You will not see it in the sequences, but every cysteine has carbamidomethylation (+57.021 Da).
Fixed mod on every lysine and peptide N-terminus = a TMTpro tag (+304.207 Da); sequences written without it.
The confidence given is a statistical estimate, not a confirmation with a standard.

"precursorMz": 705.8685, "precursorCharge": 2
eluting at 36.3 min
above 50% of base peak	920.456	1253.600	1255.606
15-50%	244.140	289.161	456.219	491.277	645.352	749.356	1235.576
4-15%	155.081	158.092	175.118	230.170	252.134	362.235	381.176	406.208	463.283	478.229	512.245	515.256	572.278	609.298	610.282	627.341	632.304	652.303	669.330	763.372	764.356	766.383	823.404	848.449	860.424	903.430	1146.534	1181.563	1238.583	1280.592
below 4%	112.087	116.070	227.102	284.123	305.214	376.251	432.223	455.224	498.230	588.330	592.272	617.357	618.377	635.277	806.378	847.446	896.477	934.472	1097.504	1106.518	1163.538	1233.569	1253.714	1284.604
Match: GEPGPPGPEGGR
How sure: high
Alternative assignments: none
Modifications: only the fixed ones; Calculated monoisotopic mass: 1409.7224 Da; Precursor mass error: +0.0 ppm; Source protein: Collagen alpha-2(VI) chain (Col6a2, Q02788); Residues: 543-554; Taxon: Mus musculus; Observed mass: 1409.722 Da; Order not shown by the fragments: P8-E9
Annotation:
175.12	y1
289.16	y3
515.26	y5
572.28	y6
669.33	y7
766.38	y8
823.40	y9
920.46	y10
362.24	b1
491.28	b2
588.33	b3
645.35	b4
896.48	b7
158.09	y1-17
498.23	y5-17
652.30	y7-17
749.36	y8-17
806.38	y9-17
903.43	y10-17
627.34	b4-18
463.28	a2
617.36	a4
252.13	PGP internal
284.12	EPG internal
381.18	EPGP internal
406.21	PGPPG internal
478.23	PPGPE internal
112.09	imm(R-17)
305.21	cleaved tag

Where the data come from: Organism of origin: Mus musculus. Recorded for this sample: material: chondrocytes; extract: total protein (unenriched); fraction: 10. Digestion: trypsin. Instrument: Orbitrap Fusion Lumos.